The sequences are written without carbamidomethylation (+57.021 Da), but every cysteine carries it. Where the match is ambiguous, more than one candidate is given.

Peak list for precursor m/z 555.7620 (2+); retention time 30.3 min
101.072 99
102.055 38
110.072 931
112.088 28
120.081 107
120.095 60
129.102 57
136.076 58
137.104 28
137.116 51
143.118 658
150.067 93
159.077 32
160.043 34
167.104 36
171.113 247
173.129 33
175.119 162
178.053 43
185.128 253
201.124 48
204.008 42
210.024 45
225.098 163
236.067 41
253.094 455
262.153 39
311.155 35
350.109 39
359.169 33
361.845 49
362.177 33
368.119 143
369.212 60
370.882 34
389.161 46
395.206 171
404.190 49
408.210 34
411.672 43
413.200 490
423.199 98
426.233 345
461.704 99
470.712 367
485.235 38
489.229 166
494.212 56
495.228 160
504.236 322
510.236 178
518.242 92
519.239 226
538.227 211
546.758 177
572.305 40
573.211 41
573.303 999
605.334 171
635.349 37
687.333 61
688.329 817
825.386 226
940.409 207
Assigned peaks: 110.072 is imm. H | 120.081 is imm. F | 143.118 is a2 | 171.113 is b2 | 185.128 is y1 | 225.098 is DH-CO internal | 253.094 is DH internal | 368.119 is DHD internal | 369.212 is y3 | 395.206 is a4 | 404.190 is y7-H2O²⁺ | 413.200 is y7²⁺ | 423.199 is b4 | 426.233 is y4 | 461.704 is y8-H2O²⁺ | 470.712 is y8²⁺ | 538.227 is b5 | 546.758 is precursor-H2O²⁺ | 573.303 is y5 | 688.329 is y6 | 825.386 is y7 | 940.409 is y8
Peptide matches:
- GLDHDFGPSR[Label:13C(6)15N(4)], 0.90
Mods: a heavy SILAC label on R10
Calculated mass: 1109.5129 Da
Matched intensity: 71%
Backbone bonds with an ion: 7 of 9
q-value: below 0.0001
Source protein: Tight junction protein 2 (TJP2, Q9UDY2)
Position in protein: 224-233

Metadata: Sample conditions: organism: Homo sapiens; hepatitis C virus; strain: Huh7.5; material: cell lysate streptavidin pull-down; extract: biotinylated proteins, streptavidin enrichment, in-gel trypsin digest. Digestion enzyme: trypsin. Fragmentation: HCD; instrument: Q Exactive.